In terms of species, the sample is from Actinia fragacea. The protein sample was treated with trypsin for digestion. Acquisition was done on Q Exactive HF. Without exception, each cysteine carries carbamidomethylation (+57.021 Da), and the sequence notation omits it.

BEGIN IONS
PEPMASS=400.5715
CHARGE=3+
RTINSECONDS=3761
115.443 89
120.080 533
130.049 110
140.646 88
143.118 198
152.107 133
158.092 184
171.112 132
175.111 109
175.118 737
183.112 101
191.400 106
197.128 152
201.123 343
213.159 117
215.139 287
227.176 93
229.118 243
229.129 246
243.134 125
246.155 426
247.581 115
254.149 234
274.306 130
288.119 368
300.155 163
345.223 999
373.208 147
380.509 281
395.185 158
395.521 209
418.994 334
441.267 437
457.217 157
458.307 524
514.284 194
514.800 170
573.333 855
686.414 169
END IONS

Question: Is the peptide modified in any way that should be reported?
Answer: None to report.

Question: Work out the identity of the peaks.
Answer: {"143.12": "int VA-CO", "158.09": "y1-NH3+", "171.11": "int VA", "175.12": "y1+", "197.13": "b2-H2O+", "201.12": "int LD-CO", "213.16": "int IV", "215.14": "b2+", "227.18": "int IL", "229.12": "int LD", "229.13": "y2-NH3+", "243.13": "int EI", "246.16": "y2+", "254.15": "b3-H2O+", "288.12": "int TGE", "300.16": "int GEI", "345.22": "y3+", "441.27": "int LDIV", "458.31": "y4+", "514.28": "b5+", "573.33": "y5+", "686.41": "y6+"}

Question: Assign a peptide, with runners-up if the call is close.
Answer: LTGEILDIVAR (99%)